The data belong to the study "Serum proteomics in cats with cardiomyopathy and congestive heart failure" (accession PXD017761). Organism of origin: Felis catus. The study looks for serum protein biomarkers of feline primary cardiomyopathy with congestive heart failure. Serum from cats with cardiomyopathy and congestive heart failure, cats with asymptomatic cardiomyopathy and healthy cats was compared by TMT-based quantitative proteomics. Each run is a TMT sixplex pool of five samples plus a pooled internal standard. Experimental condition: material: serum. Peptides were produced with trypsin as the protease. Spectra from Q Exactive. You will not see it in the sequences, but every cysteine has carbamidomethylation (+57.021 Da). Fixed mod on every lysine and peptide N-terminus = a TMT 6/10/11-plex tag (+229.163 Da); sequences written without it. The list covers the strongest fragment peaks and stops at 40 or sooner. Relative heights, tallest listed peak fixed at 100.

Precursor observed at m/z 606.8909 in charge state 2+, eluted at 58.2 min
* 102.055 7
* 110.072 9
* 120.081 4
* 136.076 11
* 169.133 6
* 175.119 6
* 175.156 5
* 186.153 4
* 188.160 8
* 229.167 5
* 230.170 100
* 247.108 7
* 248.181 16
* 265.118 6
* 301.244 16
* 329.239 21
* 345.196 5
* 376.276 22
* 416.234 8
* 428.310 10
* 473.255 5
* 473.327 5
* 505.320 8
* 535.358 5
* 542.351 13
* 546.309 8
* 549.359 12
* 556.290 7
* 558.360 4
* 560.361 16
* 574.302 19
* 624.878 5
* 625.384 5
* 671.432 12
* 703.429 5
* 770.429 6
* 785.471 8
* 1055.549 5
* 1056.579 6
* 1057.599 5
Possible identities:
#1 VVNPTKP	very likely, 95%
Molecular formula: C50[13C]8H99N11[15N]2O14 | Theoretical neutral mass: 1211.7644 Da | Precursor error: +2.4 ppm | Matched intensity: 45% | Cleavages seen: 5 of 6 | Source protein: Serpin domain-containing protein (SERPINA4, A0ABI7Y395) | Measured neutral mass: 1211.767 Da | Order not fixed by the main ion series: P4-T5
Identified fragments:
y2+: 473.327
y4+: 671.432
y5+: 785.471
b1+: 329.239
b2+: 428.310
b3+: 542.351
b6++: 549.359
a1+: 301.244
intact tag: 230.170